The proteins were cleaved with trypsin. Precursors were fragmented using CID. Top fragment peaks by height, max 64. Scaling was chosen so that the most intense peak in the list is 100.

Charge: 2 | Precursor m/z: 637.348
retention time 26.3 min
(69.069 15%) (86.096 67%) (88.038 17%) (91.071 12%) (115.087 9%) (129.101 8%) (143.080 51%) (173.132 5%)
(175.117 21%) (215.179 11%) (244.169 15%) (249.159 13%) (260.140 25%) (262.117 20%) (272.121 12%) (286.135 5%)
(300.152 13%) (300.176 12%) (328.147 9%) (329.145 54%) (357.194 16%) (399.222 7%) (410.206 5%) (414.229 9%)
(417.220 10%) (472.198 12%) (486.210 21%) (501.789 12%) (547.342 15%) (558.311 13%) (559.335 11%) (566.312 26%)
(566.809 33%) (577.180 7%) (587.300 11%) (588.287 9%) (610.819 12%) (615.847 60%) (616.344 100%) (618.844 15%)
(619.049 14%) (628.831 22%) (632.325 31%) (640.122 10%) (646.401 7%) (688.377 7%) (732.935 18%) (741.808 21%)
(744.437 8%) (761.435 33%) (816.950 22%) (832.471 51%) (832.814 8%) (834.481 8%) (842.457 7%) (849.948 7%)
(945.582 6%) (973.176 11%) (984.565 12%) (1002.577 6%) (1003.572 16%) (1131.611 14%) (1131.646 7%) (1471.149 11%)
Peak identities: 175.117: y1 +R; 547.342: y4 +IMK; 646.401: y5 +V; 761.435: y6 +D; 832.471: y7 +A; 1002.577: y9 +GL; 501.789: y9(2+); 1131.611: y10 +E; 566.312: y10(2+); 143.080: b1 +[Carbamyl]-V; 272.121: b2 +E; 329.145: b3 +G; 417.220: y3-NH3; 984.565: y9-H2O; 115.087: a1; 628.831: precursor-NH3(2+); 300.152: EGL internal; 399.222: LADV internal; 86.096: L/I immonium; 88.038: D immonium; 566.809: y10(2+) iso1
What it could be:
  [Carbamyl]-VEGLADVIMKR (good, 90%)
Modified residues: carbamylation on the N-terminus | Molecular formula: C54H96N16O17S | Monoisotopic mass: 1272.6860 Da | Intensity explained: 43% | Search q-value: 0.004 | Order taken from the database: I8-K10